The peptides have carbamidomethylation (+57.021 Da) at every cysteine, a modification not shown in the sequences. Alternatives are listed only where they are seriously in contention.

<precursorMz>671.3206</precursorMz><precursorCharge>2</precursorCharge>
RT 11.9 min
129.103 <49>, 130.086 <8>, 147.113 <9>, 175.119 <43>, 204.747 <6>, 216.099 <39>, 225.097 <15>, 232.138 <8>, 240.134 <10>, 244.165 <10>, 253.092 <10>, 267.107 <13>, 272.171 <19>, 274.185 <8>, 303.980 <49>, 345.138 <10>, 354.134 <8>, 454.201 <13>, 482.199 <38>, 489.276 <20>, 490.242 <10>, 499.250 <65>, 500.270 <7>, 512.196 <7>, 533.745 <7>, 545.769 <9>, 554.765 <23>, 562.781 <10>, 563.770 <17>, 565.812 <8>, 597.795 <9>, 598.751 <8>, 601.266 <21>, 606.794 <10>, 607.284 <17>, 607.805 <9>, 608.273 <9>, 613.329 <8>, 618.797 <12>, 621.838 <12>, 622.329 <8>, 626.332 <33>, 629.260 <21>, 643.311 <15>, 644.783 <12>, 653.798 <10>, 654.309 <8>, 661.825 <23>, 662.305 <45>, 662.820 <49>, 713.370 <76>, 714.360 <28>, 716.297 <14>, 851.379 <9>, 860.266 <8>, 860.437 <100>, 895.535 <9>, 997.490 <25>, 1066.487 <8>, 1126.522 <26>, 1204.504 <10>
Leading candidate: SQEHFSHNTVR, probability 99%
Modified residues: none | Monoisotopic mass: 1340.6222 Da | Mass error: +3.3 ppm | Matched intensity: 57% | Backbone bonds with an ion: 8 of 10 | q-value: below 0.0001 | Protein match: Serine/threonine-protein phosphatase 2B catalytic subunit beta isoform (PPP3CB, P16298) | Location: 253-263 | Measured neutral mass: 1340.627 Da
What each peak is:
y1	175.119
y2	274.185
y4	489.276
y5	626.332
y6	713.370
y7	860.437
y8	997.490
y8^2	499.250
y9	1126.522
y9^2	563.770
b2	216.099
b3	345.138
b4	482.199
b5	629.260
b6	716.297
y8-H2O^2	490.242
y9-H2O^2	554.765
y10-H2O^2	618.797
a4	454.201
a5	601.266
prec-H2O^2	662.305
SH internal	225.097
EH internal	267.107

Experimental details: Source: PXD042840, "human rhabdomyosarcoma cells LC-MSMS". Sample source (organism): Homo sapiens. The sample: strain: RD cell line; EV-A71 strain H; material: cells; medium: DMEM with 2% FBS; treatment: EV-A71 infection + vehicle (PBS); dose: MOI 0.01; time: 24 h. The enzyme used for digestion was trypsin. How were the spectra acquired? On Q Exactive HF, using HCD.